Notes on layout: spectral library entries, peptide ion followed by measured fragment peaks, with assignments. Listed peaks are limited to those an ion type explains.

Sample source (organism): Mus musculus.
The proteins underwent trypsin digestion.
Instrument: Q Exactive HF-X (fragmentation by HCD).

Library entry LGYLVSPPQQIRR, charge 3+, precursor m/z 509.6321
136.076 : 1.00 imm. Y
143.118 : 0.17 a2
171.113 : 0.13 b2
175.119 : 0.23 y1
334.174 : 0.19 b3
439.255 : 0.16 y7-NH3++
447.766 : 0.31 y7++
491.282 : 0.47 y8++
540.816 : 0.54 y9++
597.361 : 0.45 y10++
678.885 : 0.16 y11++
707.401 : 0.32 y12++
Reliability: secure